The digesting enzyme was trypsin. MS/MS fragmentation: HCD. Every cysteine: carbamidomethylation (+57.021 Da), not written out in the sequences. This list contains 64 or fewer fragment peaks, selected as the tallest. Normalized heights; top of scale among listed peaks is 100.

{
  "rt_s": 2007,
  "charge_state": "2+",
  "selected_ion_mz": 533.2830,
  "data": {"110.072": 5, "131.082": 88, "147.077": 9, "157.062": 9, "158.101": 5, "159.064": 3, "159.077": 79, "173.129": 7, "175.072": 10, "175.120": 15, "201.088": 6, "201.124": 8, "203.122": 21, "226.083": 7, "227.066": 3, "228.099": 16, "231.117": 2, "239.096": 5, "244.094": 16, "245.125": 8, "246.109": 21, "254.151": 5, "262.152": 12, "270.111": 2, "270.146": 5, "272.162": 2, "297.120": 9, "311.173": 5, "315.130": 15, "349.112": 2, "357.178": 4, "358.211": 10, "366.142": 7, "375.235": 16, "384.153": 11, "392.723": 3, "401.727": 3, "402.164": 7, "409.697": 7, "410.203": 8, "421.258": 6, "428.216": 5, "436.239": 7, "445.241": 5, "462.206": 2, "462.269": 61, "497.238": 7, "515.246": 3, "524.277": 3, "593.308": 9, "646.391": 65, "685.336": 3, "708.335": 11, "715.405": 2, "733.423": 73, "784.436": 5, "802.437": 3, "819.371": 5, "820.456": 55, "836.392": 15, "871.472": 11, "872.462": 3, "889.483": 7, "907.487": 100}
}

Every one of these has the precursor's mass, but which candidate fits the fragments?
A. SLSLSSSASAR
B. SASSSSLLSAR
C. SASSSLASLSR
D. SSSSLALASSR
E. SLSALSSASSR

C, peptide SASSSLASLSR. Looking at matched b and y ions, we get 2 for A, 7 for B, 10 for C, 3 for D and 3 for E.

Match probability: 0.99
Peak assignments: a2 131.082; int(SS-CO) 147.077; int(SS-H2O) 157.062; b2 159.077; int(SL-CO) 173.129; int(SS) 175.072; y1 175.120; int(SL) 201.124; b3-H2O 228.099; y2-NH3 245.125; b3 246.109; int(SLA-H2O) 254.151; y2 262.152; int(SLA) 272.162; b4-H2O 315.130; y3-NH3 358.211; y3 375.235; y8-H2O^2+ 401.727; b5-H2O 402.164; y4-NH3 445.241; y4 462.269; b6-H2O 515.246; prec-H2O^2+ 524.277; y6 646.391; y7 733.423; y8 820.456; y9-H2O 889.483; y9 907.487